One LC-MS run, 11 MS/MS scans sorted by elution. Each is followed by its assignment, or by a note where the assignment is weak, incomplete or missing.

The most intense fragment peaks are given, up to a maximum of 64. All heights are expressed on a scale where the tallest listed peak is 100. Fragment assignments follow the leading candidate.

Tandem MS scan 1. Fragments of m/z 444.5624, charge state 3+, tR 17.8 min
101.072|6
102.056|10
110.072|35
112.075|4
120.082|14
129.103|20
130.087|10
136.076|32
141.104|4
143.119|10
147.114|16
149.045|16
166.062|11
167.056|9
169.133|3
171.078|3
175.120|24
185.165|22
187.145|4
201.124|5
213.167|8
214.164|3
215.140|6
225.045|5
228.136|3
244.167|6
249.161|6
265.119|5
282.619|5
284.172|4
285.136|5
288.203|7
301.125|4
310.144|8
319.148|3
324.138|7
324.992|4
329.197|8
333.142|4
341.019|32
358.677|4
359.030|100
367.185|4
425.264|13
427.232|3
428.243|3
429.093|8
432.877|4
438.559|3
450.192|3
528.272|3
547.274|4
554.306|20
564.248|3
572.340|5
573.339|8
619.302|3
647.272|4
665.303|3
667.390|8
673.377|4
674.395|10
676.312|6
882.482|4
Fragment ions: imm. E (102.056) | imm. H (110.072) | imm. F (120.082) | b1 (166.062) | y1 (175.120) | b4^2 (282.619) | a2 (285.136) | y2 (288.203) | b5-H2O^2 (324.138) | b5^2 (333.142) | y3 (425.264) | precursor-H2O^3 (438.559) | b3 (450.192) | y4 (554.306) | b5-H2O (647.272) | y5 (667.390) | y7 (882.482)
Suggested sequence: [Formyl]-HFHNTLEHLR (75%)

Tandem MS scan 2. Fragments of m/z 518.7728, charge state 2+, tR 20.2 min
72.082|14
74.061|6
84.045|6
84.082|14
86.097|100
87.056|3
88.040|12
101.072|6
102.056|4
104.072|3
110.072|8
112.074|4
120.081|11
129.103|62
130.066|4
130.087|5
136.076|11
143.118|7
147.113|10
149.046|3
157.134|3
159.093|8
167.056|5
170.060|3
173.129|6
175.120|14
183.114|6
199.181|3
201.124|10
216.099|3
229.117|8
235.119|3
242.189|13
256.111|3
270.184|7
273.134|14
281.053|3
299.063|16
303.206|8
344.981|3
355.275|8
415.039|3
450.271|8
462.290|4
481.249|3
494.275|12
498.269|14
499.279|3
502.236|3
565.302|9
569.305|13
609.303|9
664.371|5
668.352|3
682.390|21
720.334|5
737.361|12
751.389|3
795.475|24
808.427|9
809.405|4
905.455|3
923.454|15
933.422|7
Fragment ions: imm. V (72.082) | imm. K-NH3 (84.082) | imm. L/I (86.097) | imm. D (88.040) | imm. F (120.081) | y1-H2O (129.103) | y1-NH3 (130.087) | y1 (147.113) | a2 (201.124) | b2 (229.117) | y2 (303.206) | y3 (450.271) | y4 (565.302) | y5 (664.371) | y7 (808.427) | y8-H2O (905.455) | y8 (923.454)
Suggested sequence: LDGSVDFK[Formyl]K (90%)
Monoisotopic mass: 1035.5237 Da | Explained intensity: 48% | Protein match: Fibrinogen gamma chain (FGG, P02679) | Order taken from the database: G3-S4

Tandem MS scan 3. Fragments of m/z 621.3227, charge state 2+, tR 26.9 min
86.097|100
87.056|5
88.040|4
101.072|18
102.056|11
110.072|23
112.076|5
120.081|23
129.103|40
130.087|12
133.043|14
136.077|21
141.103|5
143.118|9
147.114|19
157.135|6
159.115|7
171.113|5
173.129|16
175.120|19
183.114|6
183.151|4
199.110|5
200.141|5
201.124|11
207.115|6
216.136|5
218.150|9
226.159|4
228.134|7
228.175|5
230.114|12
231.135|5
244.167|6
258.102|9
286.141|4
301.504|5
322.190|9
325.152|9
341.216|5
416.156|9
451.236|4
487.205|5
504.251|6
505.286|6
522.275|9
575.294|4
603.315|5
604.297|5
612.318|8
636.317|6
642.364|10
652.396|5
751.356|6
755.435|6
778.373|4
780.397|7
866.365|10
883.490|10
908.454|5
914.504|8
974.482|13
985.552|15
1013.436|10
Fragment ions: imm. L/I (86.097) | imm. H (110.072) | y1-H2O (129.103) | y1-NH3 (130.087) | imm. C(cam) (133.043) | y1 (147.114) | a2 (171.113) | b2 (199.110) | y2-H2O (200.141) | y2-NH3 (201.124) | y2 (218.150) | int. AIH (322.190) | b4 (416.156) | b5 (487.205) | y10^2 (522.275) | precursor-H2O^2 (612.318) | y6 (642.364) | y7 (755.435) | y9 (883.490)
Suggested sequence: [Formyl]-GLC[Carbamidomethyl]GAIHSSIAK (85%)
Monoisotopic mass: 1240.6234 Da | Explained intensity: 46% | Protein match: ATP synthase F(1) complex subunit gamma, mitochondrial (ATP5F1C, P36542) | Order taken from the database: G1-L2, H7-I10

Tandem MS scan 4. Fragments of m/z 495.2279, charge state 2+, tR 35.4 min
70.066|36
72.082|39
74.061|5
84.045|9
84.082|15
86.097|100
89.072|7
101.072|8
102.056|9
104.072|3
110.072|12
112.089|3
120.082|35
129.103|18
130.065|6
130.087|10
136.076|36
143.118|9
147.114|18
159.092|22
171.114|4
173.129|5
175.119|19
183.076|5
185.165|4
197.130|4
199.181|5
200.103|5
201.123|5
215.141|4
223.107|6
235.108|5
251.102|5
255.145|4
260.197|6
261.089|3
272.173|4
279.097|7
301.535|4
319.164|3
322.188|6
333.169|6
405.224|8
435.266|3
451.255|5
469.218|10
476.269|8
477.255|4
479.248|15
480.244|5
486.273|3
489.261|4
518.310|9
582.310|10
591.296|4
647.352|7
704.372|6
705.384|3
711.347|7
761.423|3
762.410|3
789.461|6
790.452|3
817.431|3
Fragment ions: imm. E-H2O (84.045) | imm. L/I (86.097) | imm. E (102.056) | imm. F (120.082) | imm. Y (136.076) | y1 (175.119) | a2 (251.102) | b2-H2O (261.089) | b2 (279.097) | y2 (322.188) | y3 (435.266) | y4-CH4SO (518.310) | y4 (582.310) | y5-CH4SO (647.352) | y5 (711.347)
Suggested sequence: DYEM[Oxidation]IFR (75%)

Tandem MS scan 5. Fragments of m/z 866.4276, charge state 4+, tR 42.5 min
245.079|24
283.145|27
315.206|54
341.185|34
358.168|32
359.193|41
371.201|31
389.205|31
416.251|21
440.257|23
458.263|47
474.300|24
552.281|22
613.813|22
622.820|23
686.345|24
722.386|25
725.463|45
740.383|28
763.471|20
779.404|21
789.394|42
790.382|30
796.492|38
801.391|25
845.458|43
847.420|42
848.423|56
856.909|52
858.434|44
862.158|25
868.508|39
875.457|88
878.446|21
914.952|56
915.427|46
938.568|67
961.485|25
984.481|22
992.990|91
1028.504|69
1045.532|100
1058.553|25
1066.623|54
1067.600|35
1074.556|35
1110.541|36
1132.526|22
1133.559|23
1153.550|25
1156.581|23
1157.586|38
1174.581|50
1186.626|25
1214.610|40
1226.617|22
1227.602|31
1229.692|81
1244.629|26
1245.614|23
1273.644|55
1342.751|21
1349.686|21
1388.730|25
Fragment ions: b2 (245.079) | int. PGQ (283.145) | b3 (358.168) | y4 (474.300) | b11-H2O^2 (613.813) | b11^2 (622.820) | y6-H2O (722.386) | y13^2 (801.391) | y14-NH3^2 (856.909) | b7-NH3 (858.434) | precursor-NH3^4 (862.158) | b7 (875.457) | y15^2 (914.952) | y17-NH3^2 (984.481) | y17^2 (992.990) | y18^2 (1028.504) | y9-NH3 (1110.541) | y20^2 (1153.550) | b10 (1157.586) | y10 (1214.610) | b11-H2O (1226.617) | b11-NH3 (1227.602) | b11 (1244.629)
Suggested sequence: DELVK[Methyl]FEPGQSYAGVVQYSHSQMQEHVSLR (30%); else DELVKFE[Methyl]PGQSYAGVVQYSHSQMQEHVSLR (10%)

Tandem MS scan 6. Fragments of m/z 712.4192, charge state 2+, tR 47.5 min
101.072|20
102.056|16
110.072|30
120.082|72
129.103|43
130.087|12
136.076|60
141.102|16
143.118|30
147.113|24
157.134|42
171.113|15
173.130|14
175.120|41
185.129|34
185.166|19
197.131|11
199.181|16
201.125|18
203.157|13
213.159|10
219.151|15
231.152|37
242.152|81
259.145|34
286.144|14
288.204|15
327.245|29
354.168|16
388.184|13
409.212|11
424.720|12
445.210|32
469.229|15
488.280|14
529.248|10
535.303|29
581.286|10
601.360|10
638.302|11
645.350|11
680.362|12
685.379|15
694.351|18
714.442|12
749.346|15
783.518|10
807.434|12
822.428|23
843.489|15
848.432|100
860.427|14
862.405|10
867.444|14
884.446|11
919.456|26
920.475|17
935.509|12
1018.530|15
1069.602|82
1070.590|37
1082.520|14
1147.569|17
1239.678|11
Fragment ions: imm. Q (101.072) | imm. E (102.056) | y1-H2O (129.103) | y1-NH3 (130.087) | y1 (147.113) | a2 (157.134) | b2 (185.129) | b3 (242.152) | int. LPEE (469.229) | y4 (488.280) | y9^2 (535.303) | y5 (601.360) | y6 (714.442) | y7 (843.489) | y9 (1069.602) | y11 (1239.678)
Suggested sequence: AIGLPEELIQK[Formyl]GK (85%)
Monoisotopic mass: 1422.8082 Da | Explained intensity: 31% | Protein match: Fatty acid-binding protein, liver (FABP1, P07148) | Order taken from the database: A1-I2, P5-E6, Q10-G12

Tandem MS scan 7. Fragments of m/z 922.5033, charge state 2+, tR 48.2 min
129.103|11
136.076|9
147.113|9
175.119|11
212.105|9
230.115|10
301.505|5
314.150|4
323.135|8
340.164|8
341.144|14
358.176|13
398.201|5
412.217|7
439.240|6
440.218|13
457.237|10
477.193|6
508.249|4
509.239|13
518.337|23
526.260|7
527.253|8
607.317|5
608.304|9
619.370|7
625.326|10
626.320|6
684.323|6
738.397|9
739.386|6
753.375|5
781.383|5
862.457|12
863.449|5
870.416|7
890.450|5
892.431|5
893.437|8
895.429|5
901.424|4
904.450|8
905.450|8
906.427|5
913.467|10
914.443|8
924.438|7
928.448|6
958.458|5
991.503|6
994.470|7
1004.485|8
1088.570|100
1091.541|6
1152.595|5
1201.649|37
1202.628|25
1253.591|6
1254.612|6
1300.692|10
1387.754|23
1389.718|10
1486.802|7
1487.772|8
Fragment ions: none made
Suggested sequence: not identified

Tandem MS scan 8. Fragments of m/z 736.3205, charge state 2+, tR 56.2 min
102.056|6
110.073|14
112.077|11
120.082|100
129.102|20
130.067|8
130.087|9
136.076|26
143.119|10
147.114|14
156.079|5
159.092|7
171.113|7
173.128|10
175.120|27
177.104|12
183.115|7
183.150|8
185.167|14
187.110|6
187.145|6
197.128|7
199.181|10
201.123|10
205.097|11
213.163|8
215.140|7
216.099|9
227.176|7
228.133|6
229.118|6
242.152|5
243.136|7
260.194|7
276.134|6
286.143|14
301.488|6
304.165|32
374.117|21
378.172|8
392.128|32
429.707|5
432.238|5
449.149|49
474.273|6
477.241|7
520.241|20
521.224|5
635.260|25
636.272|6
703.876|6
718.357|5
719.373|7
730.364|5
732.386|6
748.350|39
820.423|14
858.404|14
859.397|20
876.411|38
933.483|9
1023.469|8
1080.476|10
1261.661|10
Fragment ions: imm. E (102.056) | imm. F (120.082) | y1 (175.120) | int. FG-CO (177.104) | int. LD-CO (201.123) | int. FG (205.097) | int. LD (229.118) | int. QL (242.152) | int. FQ (276.134) | y2 (304.165) | b3-H2O (374.117) | b3 (392.128) | y7-H2O^2 (429.707) | b4 (449.149) | y4 (520.241) | y5 (635.260) | y6 (748.350) | y7-H2O (858.404) | y7 (876.411) | y8 (1023.469) | y9 (1080.476)
Suggested sequence: C[Pyro-carbamidomethyl]TFGFQLDTDER (70%)

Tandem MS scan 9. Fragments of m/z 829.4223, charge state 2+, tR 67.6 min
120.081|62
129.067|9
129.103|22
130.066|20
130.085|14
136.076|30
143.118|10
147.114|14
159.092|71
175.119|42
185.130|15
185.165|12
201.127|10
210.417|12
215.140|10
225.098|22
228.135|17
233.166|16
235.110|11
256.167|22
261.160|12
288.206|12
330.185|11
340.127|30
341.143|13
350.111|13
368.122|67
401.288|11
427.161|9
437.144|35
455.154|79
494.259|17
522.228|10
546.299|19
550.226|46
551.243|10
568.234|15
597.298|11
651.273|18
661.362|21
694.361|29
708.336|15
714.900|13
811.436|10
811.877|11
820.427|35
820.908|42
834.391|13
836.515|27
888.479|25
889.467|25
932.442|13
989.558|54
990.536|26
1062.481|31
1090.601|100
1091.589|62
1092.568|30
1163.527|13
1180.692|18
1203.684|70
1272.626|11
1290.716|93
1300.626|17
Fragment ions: y1 (175.119) | int. LT (215.140) | int. SH (225.098) | int. NI (228.135) | y2 (288.206) | a3 (340.127) | b3-H2O (350.111) | b3 (368.122) | y3 (401.288) | a4 (427.161) | b4-H2O (437.144) | b4 (455.154) | b5-H2O (550.226) | b5 (568.234) | b6-H2O (651.273) | y5 (661.362) | precursor-H2O^2 (820.427) | precursor-NH3^2 (820.908) | y8 (989.558) | y9 (1090.601) | y10 (1203.684) | y11 (1290.716)
Suggested sequence: [Formyl]-DSHSLTTNIMEILR (85%)
Monoisotopic mass: 1656.8141 Da | Explained intensity: 50% | Protein match: Fibrinogen alpha chain (FGA, P02671) | Order taken from the database: D1-H3, T7-I9, M10-E11

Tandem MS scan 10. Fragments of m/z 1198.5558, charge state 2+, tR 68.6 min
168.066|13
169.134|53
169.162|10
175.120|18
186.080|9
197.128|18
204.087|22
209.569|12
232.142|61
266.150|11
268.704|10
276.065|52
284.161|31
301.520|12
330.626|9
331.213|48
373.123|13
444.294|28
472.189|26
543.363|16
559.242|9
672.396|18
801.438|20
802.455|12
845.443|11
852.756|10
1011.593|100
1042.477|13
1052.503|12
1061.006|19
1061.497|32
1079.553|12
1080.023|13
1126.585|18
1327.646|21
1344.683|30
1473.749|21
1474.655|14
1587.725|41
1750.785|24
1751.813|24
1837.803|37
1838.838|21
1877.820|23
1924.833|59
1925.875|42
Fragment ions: int. PV-CO (169.134) | y1 (175.120) | int. PV (197.128) | y2 (232.142) | int. PVS-H2O (266.150) | b2 (276.065) | int. PVS (284.161) | y3 (331.213) | b3 (373.123) | y4 (444.294) | b4 (472.189) | y5 (543.363) | y6 (672.396) | y7 (801.438) | y9 (1011.593) | y18-NH3^2 (1052.503) | y18^2 (1061.006) | y11-NH3 (1327.646) | y11 (1344.683) | y12 (1473.749)
Suggested sequence: DC[Carbamidomethyl]PVSSYNEW[Dioxidation]DPLEEVIVGR (90%)
Monoisotopic mass: 2395.0638 Da | Explained intensity: 55% | Protein match: Glycine amidinotransferase, mitochondrial (GATM, P50440) | Order taken from the database: D1-C2, S5-N8, W10-D11, P12-L13

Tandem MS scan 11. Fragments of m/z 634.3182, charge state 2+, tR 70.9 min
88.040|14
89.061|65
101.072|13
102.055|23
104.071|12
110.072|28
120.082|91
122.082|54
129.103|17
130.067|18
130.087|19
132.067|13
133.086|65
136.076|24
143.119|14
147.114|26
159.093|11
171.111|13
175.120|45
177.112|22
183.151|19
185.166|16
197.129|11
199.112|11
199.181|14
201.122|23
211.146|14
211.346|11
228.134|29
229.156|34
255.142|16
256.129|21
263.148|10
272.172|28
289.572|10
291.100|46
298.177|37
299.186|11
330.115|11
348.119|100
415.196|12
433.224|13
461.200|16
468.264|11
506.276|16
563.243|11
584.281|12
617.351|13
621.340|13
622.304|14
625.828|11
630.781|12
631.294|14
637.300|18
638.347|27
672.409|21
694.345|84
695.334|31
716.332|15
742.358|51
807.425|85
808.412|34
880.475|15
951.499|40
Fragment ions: imm. D (88.040) | imm. F (120.082) | imm. Y (136.076) | y1 (175.120) | y2-NH3 (255.142) | y2 (272.172) | b2 (291.100) | b3-H2O (330.115) | b3 (348.119) | b4 (461.200) | y4 (506.276) | y6 (694.345) | y7 (807.425)
Suggested sequence: [Formyl]-FDGILGMAYPR (80%)

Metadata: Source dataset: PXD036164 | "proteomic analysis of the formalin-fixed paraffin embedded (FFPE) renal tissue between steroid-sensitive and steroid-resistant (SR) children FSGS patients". Derived from Homo sapiens. Conditions of this sample: material: kidney biopsy, formalin-fixed paraffin-embedded; clinical group: focal segmental glomerulosclerosis (children). Protease for the digest: trypsin. The fragmentation method was HCD, and the measurements were made on Q Exactive HF.